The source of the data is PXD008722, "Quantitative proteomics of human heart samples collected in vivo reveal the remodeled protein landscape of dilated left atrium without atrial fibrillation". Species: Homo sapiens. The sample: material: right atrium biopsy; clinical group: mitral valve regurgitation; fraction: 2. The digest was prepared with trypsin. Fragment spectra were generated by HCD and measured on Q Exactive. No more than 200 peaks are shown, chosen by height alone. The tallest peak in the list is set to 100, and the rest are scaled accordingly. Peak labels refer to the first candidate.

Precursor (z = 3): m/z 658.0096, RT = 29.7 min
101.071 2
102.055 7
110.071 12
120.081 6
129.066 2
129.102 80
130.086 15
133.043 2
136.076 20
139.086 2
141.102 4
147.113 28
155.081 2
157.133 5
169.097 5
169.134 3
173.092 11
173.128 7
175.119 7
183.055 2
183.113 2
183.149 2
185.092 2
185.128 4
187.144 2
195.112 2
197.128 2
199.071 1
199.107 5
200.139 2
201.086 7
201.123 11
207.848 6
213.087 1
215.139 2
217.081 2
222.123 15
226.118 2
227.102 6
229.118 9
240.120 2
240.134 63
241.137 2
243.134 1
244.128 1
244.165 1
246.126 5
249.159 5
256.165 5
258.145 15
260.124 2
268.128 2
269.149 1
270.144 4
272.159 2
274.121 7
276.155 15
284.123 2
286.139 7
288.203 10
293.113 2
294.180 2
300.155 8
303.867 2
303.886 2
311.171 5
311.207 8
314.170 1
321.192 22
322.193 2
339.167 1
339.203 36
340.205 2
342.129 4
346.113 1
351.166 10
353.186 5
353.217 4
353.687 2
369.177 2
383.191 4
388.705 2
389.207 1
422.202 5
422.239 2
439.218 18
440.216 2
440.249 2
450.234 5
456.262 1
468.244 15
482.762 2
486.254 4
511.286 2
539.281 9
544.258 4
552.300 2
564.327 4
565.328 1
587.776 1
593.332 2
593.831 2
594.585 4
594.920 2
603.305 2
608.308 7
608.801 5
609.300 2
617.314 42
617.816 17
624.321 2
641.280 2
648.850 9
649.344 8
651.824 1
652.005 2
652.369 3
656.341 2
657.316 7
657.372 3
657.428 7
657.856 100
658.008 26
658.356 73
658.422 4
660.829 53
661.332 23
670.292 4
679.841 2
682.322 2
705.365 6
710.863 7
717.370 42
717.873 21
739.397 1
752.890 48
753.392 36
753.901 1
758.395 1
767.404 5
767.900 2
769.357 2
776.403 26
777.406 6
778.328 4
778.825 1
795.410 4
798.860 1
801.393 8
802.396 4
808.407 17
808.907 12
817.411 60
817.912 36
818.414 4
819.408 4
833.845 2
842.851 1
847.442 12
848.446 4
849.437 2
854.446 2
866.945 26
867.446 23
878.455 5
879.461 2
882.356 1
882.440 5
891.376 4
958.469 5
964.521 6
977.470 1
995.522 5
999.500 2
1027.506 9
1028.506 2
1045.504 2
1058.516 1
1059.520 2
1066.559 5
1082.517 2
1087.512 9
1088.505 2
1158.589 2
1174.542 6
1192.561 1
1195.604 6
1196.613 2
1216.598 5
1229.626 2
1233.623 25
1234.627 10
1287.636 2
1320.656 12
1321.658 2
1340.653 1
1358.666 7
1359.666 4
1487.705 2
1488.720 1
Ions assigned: {"101.071": "immonium Q", "102.055": "immonium E", "129.102": "y1-H2O", "130.086": "y1-NH3", "136.076": "immonium Y", "147.113": "y1", "155.081": "int. PG", "157.133": "int. AL-CO", "173.092": "int. EA-CO", "173.128": "int. LS-CO", "183.113": "int. LS-H2O", "185.092": "int. SP", "185.128": "int. AL", "201.086": "int. EA", "201.123": "int. LS", "222.123": "b2-H2O", "229.118": "int. VE", "240.134": "b2", "241.137": "b2 isotope", "258.145": "y2-H2O", "270.144": "b5^2", "272.159": "int. ALS", "276.155": "y2", "293.113": "int. YE", "300.155": "int. VEA", "311.207": "a3", "314.170": "int. EAL", "321.192": "b3-H2O", "322.193": "b3-H2O isotope", "339.203": "b3", "340.205": "b3 isotope", "439.218": "y3", "440.249": "a4", "450.234": "b4-H2O", "468.244": "b4", "482.762": "y7^2", "511.286": "a5", "539.281": "b5", "552.300": "y4", "608.308": "y10-H2O^2", "608.801": "y10-NH3^2", "609.300": "y10-NH3^2 isotope", "617.314": "y10^2", "617.816": "y10^2 isotope", "651.824": "y11-H2O^2", "652.005": "prec-H2O^3", "652.369": "b6", "658.008": "prec^3", "660.829": "y11^2", "661.332": "y11^2 isotope", "682.322": "int. PGDRQQ", "710.863": "b13^2", "717.370": "y12^2", "717.873": "y12^2 isotope", "739.397": "b7", "752.890": "y13^2", "753.392": "y13^2 isotope", "758.395": "b14-H2O^2", "767.404": "b14^2", "767.900": "b14^2 isotope", "817.411": "y14^2", "817.912": "y14^2 isotope", "818.414": "y14^2 2nd isotope", "866.945": "y15^2", "867.446": "y15^2 isotope", "964.521": "y7", "1216.598": "y10-NH3", "1233.623": "y10", "1234.627": "y10 isotope", "1320.656": "y11", "1321.658": "y11 isotope"}
Call: (pyro)-QKVEALSPGDRQQIYEK, almost certain
Elemental formula: C86H138N24O29
Error: +0.4 ppm
Share of listed intensity explained: 61%
Backbone bonds with an ion: 11 of 16
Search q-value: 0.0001
Organism: Homo sapiens
Precursor neutral mass: 1971.007 Da
Order taken from the database: Q1-K2, P8-D10, R11-Q13